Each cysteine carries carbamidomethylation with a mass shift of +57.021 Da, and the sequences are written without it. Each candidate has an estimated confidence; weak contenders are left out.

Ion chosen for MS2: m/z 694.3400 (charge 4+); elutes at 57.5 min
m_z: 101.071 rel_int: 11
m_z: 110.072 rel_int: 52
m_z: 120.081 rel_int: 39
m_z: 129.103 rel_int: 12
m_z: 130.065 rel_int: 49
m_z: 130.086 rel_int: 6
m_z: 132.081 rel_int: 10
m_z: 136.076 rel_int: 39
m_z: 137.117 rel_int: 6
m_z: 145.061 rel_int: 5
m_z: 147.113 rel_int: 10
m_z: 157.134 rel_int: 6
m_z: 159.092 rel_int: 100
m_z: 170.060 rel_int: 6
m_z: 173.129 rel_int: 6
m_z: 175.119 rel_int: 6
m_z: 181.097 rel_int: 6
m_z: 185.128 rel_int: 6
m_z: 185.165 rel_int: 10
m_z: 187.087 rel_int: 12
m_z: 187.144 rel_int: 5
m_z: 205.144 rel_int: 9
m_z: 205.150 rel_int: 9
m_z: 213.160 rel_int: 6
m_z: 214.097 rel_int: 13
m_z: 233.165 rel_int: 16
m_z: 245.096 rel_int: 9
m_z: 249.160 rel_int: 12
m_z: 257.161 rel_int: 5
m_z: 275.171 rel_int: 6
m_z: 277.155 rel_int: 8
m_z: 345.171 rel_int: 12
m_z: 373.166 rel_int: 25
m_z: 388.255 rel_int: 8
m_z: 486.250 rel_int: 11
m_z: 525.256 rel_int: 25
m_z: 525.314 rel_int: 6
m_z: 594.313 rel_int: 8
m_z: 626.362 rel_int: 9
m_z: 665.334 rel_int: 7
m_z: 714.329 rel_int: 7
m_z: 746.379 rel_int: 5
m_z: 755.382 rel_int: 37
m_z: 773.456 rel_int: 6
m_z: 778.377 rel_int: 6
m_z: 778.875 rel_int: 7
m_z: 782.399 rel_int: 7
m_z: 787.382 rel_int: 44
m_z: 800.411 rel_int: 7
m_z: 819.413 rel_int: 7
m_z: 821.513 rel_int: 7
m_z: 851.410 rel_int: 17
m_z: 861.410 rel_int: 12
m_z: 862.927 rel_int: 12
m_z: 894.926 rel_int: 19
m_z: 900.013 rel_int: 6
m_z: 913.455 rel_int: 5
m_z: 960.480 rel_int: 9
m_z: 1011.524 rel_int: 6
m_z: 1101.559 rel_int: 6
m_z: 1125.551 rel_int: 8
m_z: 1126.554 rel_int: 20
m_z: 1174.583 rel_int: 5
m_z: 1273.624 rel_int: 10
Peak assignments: 147.113 is y1; 275.171 is y2; 388.255 is y3; 525.314 is y4; 626.362 is y5; 1101.559 is y9; 665.334 is y11^2+; 787.382 is y13^2+; 525.256 is y13^3+; 851.410 is y15^2+; 894.926 is y16^2+; 373.166 is b2; 486.250 is b3; 800.411 is b7; 129.103 is y1-H2O; 130.086 is y1-NH3; 257.161 is y2-H2O; 755.382 is y13-CH4SO^2+; 778.377 is y13-H2O^2+; 778.875 is y13-NH3^2+; 819.413 is y15-CH4SO^2+; 862.927 is y16-CH4SO^2+; 782.399 is b7-H2O; 345.171 is a2; 145.061 is GS internal; 185.165 is IV-CO internal; 213.160 is IV internal; 245.096 is PM[Oxidation] internal; 101.071 is imm(Q); 110.072 is imm(H); 159.092 is imm(W)
Potential peptides:
1) WWIVGSAWSGAPM[Oxidation]IDNSHHTHLQK (99%)
Modified residues: oxidation on M13 | Elemental formula: C126H180N36O34S | Monoisotopic mass: 2773.3183 Da | Precursor mass error: +4.5 ppm | Explained intensity: 57% | Cleavages seen: 13 of 23 | Protein: Nucleolar MIF4G domain-containing protein 1 (NOM1, Q5C9Z4) | Taxon: Homo sapiens | Neutral mass: 2773.331 Da | Stretches of unproven order: V4-A7, G10-A11, P12-M13, I14-D15, N16-H19

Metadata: In terms of species, the sample is from Homo sapiens. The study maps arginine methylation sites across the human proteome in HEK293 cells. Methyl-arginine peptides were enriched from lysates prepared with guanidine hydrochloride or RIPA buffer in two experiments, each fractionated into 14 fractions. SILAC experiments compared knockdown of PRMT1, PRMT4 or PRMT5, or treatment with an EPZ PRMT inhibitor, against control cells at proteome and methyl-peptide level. Conditions of this sample: strain: HEK293; material: cells; method: SILAC labelling; fraction: 12. The proteins had been digested by trypsin. Fragmentation used: HCD.